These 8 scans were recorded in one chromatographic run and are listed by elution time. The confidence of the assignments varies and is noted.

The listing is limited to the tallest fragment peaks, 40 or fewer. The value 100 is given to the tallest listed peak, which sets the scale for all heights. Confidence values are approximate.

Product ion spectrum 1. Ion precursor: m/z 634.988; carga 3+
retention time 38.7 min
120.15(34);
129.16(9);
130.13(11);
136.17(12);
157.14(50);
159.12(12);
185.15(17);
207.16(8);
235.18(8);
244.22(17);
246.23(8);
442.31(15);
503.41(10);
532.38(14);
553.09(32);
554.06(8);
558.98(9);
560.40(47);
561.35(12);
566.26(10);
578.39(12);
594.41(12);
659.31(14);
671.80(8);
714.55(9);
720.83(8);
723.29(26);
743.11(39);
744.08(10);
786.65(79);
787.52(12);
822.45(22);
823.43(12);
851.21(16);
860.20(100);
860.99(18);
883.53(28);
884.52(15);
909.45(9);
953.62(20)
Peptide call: ALFSGGEETKP(ox)TEQPAPK, doubtful / ALFSGGEETKPTEQP(ox)APK, doubtful
Fragment ions (best match):
  244.22 y2
  883.53 y8
  442.31 y8(2+)
  714.55 y13(2+)
  743.11 y14(2+)
  786.65 y15(2+)
  860.20 y16(2+)
  185.15 b2
  129.16 y1-18
  130.13 y1-17
  157.14 a2
  120.15 imm F
  884.52 y8 M+1

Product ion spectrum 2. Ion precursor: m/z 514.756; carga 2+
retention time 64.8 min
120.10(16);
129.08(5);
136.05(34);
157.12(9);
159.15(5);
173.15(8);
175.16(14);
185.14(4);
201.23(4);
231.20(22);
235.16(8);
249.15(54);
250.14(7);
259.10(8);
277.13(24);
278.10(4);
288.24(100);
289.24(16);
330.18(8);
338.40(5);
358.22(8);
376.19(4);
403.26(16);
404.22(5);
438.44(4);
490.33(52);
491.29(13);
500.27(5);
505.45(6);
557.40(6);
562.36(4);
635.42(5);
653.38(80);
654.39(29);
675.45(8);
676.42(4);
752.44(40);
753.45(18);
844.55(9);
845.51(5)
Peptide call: EFVYSN(deam)LR, confident
Fragment ions:
  175.16 y1
  288.24 y2
  403.26 y3
  490.33 y4
  653.38 y5
  752.44 y6
  277.13 b2
  376.19 b3
  157.12 y1-18
  635.42 y5-18
  259.10 b2-18
  358.22 b3-18
  249.15 a2
  120.10 imm F
  136.05 imm Y
  404.22 y3 M+1
  491.29 y4 M+1
  654.39 y5 M+1
  753.45 y6 M+1

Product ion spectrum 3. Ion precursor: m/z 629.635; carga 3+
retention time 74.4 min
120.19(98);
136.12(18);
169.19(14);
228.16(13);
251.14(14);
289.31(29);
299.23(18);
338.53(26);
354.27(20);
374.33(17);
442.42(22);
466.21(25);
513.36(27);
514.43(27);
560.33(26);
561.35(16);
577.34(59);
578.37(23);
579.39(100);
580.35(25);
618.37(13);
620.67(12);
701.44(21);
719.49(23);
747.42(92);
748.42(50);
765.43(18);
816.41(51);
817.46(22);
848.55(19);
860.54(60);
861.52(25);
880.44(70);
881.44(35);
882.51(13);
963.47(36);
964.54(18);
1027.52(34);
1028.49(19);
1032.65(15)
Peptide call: HAEQLPALFN(deam)GMPM(ox)GTR, fairly confident
Fragment ions:
  577.34 y5
  289.31 y5(2+)
  765.43 y7
  880.44 y8
  1027.52 y9
  466.21 b4
  579.39 b5
  747.42 b7
  374.33 b7(2+)
  860.54 b8
  560.33 y5-17
  719.49 a7
  120.19 imm F
  578.37 y5 M+1
  580.35 b5 M+1
  748.42 b7 M+1
  861.52 b8 M+1
  881.44 y8 M+1
  1028.49 y9 M+1

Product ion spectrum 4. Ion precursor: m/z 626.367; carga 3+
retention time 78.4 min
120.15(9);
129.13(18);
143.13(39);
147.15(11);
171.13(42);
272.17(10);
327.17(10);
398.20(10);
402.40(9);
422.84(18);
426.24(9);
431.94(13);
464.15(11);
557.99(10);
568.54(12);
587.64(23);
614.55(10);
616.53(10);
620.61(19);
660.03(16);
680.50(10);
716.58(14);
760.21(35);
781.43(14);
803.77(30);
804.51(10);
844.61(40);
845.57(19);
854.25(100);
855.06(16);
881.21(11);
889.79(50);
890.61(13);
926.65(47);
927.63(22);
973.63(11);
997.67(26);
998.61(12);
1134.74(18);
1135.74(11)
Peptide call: VATSSLALHAPSQIVAAIK, confident
Fragment ions:
  147.15 y1
  402.40 y4
  614.55 y6
  926.65 y9
  464.15 y9(2+)
  997.67 y10
  1134.74 y11
  660.03 y13(2+)
  716.58 y14(2+)
  760.21 y15(2+)
  803.77 y16(2+)
  854.25 y17(2+)
  889.79 y18(2+)
  171.13 b2
  272.17 b3
  568.54 b12(2+)
  129.13 y1-18
  431.94 b9-18(2+)
  143.13 a2
  620.61 prec-18(3+)
  927.63 y9 M+1
  998.61 y10 M+1

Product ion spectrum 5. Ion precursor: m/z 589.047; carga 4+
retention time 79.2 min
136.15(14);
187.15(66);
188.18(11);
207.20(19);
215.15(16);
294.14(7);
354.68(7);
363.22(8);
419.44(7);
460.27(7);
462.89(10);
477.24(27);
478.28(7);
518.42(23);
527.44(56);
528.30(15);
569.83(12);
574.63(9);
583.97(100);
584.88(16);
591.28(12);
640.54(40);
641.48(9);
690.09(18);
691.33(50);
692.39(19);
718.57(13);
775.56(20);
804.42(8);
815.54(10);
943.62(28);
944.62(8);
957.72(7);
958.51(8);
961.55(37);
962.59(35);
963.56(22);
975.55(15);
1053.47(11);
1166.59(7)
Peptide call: RHNN(deam)QGESELIVGNLTLNMGR, tentative / RHN(deam)NQGESELIVGNLTLNMGR, tentative / RHNNQ(deam)GESELIVGNLTLNMGR, doubtful
Fragment ions (best match):
  363.22 y3
  477.24 y4
  691.33 y6
  804.42 y7
  975.55 y9
  294.14 b2
  354.68 b6(2+)
  419.44 b7(2+)
  462.89 b8(2+)
  1053.47 b9
  527.44 b9(2+)
  1166.59 b10
  583.97 b10(2+)
  640.54 b11(2+)
  690.09 b12(2+)
  718.57 b13(2+)
  775.56 b14(2+)
  215.15 y2-17
  958.51 y9-17
  478.28 y4 M+1
  692.39 y6 M+1

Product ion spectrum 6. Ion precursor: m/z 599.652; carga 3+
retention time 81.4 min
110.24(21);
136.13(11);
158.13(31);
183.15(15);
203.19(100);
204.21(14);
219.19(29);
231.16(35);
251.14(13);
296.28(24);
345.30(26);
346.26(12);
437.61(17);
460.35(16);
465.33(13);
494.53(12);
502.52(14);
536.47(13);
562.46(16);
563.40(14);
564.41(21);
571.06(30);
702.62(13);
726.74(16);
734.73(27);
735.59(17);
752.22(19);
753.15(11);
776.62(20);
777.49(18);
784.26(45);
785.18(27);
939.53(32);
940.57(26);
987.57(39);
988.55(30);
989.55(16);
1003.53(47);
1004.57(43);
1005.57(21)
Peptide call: MVVTLIHPIAM(ox)DDGLR, doubtful
Fragment ions:
  345.30 y3
  460.35 y4
  1003.53 y9
  502.52 y9(2+)
  571.06 y10(2+)
  734.73 y13(2+)
  784.26 y14(2+)
  231.16 b2
  726.74 b13(2+)
  158.13 y1-17
  203.19 a2
  110.24 imm H

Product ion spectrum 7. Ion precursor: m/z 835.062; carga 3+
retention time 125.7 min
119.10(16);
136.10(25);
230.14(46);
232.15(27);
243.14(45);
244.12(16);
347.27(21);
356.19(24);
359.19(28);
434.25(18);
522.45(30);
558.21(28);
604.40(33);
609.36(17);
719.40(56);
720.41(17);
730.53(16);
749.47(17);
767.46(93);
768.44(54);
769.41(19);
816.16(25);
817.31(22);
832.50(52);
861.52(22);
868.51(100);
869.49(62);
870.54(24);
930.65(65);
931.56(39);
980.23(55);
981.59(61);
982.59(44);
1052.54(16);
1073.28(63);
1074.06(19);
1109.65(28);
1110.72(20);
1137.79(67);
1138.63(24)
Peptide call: TQEWVTQGLSEAGYVIDAVSDGR plus a sodium ion in place of a proton (+21.982 Da), site not determined, fairly confident
Fragment ions:
  232.15 y2
  347.27 y3
  434.25 y4
  604.40 y6
  719.40 y7
  832.50 y8
  931.56 y9
  816.16 y16(2+)
  930.65 y18(2+)
  980.23 y19(2+)
  1073.28 y20(2+)
  1137.79 y21(2+)
  230.14 b2
  359.19 b3
  522.45 b9(2+)
  136.10 imm Y
  720.41 y7 M+1

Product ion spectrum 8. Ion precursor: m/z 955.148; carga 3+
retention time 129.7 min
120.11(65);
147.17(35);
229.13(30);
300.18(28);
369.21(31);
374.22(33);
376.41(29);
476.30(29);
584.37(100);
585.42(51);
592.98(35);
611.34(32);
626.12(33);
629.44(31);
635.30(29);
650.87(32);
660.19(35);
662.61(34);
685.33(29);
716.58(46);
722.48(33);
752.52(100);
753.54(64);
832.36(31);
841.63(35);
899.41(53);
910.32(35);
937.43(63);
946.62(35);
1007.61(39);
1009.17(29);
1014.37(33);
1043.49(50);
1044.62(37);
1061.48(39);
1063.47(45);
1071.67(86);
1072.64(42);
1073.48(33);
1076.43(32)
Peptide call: EGLFQAAEGGTLFLDEIGDM(ox)PAPLQVK selected as M+1, fairly confident
Fragment ions:
  147.17 y1
  374.22 y3
  584.37 y5
  752.52 y7
  899.41 y8
  1014.37 y9
  1071.67 y10
  592.98 y11(2+)
  1009.17 y19(2+)
  300.18 b3
  1061.48 b11
  229.13 y2-17
  120.11 imm F
  585.42 y5 M+1
  1072.64 y10 M+1

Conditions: Protein cleavage by trypsin. Note that the data were acquired on Orbitrap Fusion with HCD fragmentation. Fragment m/z values are accurate only to about 0.5.